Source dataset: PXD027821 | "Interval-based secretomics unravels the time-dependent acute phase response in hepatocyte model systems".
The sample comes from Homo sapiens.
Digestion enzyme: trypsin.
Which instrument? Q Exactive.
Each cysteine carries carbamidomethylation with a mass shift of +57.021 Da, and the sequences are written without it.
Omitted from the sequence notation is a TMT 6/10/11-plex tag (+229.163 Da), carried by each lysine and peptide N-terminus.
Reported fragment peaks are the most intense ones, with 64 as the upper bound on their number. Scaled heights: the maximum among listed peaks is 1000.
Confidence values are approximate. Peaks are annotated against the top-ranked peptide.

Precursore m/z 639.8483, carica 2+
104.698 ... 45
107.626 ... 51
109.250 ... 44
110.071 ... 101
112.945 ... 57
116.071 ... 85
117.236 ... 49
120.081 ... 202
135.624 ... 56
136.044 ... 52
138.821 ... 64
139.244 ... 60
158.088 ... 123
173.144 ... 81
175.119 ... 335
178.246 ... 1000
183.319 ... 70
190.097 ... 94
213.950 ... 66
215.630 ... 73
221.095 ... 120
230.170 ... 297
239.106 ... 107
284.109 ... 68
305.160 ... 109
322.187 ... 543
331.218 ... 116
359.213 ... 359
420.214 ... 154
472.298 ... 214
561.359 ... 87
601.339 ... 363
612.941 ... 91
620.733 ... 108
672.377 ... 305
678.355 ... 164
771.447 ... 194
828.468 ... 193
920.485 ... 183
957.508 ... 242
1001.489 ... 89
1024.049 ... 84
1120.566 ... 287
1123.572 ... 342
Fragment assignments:
m/z 175.119: y1 +R
m/z 322.187: y2 +F
m/z 678.355: y6
m/z 920.485: y8 +LE
m/z 359.213: b1 +E
m/z 472.298: b2 +L
m/z 601.339: b3 +E
m/z 672.377: b4 +A
m/z 771.447: b5 +V
m/z 828.468: b6 +G
m/z 957.508: b7 +E
m/z 305.160: y2-NH3
m/z 331.218: a1
m/z 120.081: immonium F
m/z 230.170: intact tag
Hits:
  ELEAVGEFR | 0.99
Modifications: only the fixed ones
Molecular formula: C54[13C]4H92N13[15N]O18
Calculated mass: 1277.6819 Da
Precursor error: +0.1 ppm
Bond coverage: 8 of 8
Protein's organism: Homo sapiens
Neutral mass: 1277.682 Da